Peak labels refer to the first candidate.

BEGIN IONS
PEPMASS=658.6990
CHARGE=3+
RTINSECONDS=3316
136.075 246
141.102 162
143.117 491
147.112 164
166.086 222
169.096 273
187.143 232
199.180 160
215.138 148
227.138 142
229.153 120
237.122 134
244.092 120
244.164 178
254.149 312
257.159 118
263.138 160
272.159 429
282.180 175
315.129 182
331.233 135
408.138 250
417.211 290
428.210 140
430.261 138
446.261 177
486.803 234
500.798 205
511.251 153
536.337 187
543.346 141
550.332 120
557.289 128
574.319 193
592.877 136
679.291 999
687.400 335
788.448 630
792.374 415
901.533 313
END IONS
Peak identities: 147.112 [y1] | 331.233 [y3] | 446.261 [y4] | 574.319 [y5] | 687.400 [y6] | 788.448 [y7] | 901.533 [y8] | 272.159 [b2] | 679.291 [b5] | 792.374 [b6] | 557.289 [y5-NH3] | 254.149 [b2-H2O] | 417.211 [b3-H2O] | 143.117 [a1] | 244.164 [a2] | 141.102 [internal PA-CO] | 169.096 [internal PA] | 187.143 [internal IT-CO] | 215.138 [internal IT] | 244.092 [internal QD] | 282.180 [internal LPA] | 315.129 [internal QDA] | 408.138 [internal YED] | 428.210 [internal IQDA] | 136.075 [Y immonium]
Proposed sequence: [+57.0215]-ITYEDLPAIITIQDAIK
Match probability: 0.75
Measured neutral mass: 1973.075 Da

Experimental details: The protease used was trypsin. Fragmentation used: HCD.